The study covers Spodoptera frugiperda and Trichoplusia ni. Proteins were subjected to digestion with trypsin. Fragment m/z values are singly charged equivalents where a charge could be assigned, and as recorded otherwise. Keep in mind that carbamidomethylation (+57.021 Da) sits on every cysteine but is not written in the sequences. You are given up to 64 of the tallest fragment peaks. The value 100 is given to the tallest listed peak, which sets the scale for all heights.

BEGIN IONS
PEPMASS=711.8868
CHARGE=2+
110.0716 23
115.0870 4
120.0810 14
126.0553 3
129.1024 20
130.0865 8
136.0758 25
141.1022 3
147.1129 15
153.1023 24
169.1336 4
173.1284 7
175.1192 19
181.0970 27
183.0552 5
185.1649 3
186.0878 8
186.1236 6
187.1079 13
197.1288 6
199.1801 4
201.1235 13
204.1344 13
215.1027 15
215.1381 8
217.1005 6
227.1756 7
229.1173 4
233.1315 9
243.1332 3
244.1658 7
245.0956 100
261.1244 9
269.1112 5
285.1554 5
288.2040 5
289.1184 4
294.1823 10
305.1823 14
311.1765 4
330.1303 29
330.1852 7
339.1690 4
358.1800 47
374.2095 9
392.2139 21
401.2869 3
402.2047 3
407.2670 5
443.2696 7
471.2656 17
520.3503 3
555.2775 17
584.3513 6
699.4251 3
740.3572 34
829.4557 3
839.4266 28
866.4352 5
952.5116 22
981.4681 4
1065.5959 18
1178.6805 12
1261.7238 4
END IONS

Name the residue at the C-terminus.
The residue is lysine (K).

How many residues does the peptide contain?
Number of residues: 13.

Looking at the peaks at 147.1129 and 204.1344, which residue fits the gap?
Measured gap 57.0215 versus residue mass 57.0215: a match to glycine (G).

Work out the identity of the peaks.
147.1129,y1
204.1344,y2
305.1823,y3
392.2139,y4
555.2775,y5
740.3572,y7
839.4266,y8
952.5116,y9
1065.5959,y10
1178.6805,y11
245.0956,b2
358.1800,b3
471.2656,b4
584.3513,b5
129.1024,y1-H2O
130.0865,y1-NH3
186.1236,y2-H2O
187.1079,y2-NH3
1261.7238,y12-CH4SO
181.0970,b2-CH4SO
294.1823,b3-CH4SO
407.2670,b4-CH4SO
520.3503,b5-CH4SO
217.1005,a2
330.1852,a3
443.2696,a4
186.0878,GQ internal
199.1801,IL-CO internal
227.1756,IL internal
285.1554,VGQ internal
374.2095,M(+15.99)IL internal
136.0758,imm(Y)

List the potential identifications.
PM(+15.99)ILLVGQYSTGK (prob. 0.90); P(+15.99)MILLVGQYSTGK (prob. 0.05)
Too few site-determining ions to place the modification firmly.